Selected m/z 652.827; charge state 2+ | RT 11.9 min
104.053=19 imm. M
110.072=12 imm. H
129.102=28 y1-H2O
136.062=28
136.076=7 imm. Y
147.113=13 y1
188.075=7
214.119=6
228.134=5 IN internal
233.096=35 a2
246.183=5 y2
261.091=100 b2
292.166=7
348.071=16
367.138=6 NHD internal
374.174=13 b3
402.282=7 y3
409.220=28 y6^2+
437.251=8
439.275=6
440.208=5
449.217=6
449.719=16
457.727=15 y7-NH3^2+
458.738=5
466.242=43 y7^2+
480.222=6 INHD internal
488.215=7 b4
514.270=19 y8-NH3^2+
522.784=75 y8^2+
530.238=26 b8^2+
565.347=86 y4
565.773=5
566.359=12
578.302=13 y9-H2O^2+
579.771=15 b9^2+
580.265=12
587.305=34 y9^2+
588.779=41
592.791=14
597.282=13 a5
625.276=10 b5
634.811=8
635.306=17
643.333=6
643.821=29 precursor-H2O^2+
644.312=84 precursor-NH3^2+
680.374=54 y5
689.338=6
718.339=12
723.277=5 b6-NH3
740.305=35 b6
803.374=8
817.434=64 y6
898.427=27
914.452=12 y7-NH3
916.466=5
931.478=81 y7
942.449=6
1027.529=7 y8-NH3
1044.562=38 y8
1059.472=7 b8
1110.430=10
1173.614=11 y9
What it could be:
  MEINHDYRVK: secure, 99%
Mods: none | Monoisotopic mass: 1303.6343 Da | Matched intensity: 78% | Bond coverage: 9 of 9 | Taxon: Methanococcus maripaludis

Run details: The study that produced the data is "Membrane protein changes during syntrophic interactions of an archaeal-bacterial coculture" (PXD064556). The study covers Nitratidesulfovibrio vulgaris str. Hildenborough and Methanococcus maripaludis S2. The sample: treatment: monoculture; material: whole cells; medium: CCMA medium, anaerobic, 37 °C; time: stationary phase. Enzymatic digestion was performed using trypsin. Acquisition details: instrument Orbitrap Exploris 480, fragmentation HCD.